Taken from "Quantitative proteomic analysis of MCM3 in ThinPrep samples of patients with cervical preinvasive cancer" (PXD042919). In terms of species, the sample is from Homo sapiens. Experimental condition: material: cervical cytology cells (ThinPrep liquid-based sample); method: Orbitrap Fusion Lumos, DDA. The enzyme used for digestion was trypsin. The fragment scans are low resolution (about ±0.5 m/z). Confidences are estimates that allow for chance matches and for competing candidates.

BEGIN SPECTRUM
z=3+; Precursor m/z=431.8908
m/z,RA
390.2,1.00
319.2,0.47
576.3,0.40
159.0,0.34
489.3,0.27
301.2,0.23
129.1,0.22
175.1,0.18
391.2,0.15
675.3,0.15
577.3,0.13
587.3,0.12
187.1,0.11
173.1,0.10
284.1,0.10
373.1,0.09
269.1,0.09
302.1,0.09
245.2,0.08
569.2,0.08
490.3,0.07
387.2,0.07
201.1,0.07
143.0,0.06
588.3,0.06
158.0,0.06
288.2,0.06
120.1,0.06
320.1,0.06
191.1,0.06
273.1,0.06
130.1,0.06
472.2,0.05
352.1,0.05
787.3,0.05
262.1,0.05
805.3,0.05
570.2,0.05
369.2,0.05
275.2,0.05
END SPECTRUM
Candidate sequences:
- GNKSISMSVAGSR | 99%
Modifications: none
Chemical formula: C51H92N18O19S
Precursor mass error: -0.1 ppm
Intensity explained: 66%
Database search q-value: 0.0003
Organism: Homo sapiens
Order taken from the database: G1-S4, I5-S6
Matched peaks:
158.0	y1-NH3
175.1	y1
245.2	y2-NH3 or y5(2+)
262.1	y2
301.2	y3-H2O
319.2	y3
373.1	y4-NH3
387.2	b4
390.2	y4
391.2	y4 iso1
489.3	y5
490.3	y5 iso1
569.2	b6-H2O
576.3	y6
577.3	y6 iso1
587.3	b6
588.3	b6 iso1
787.3	b8-H2O
805.3	b8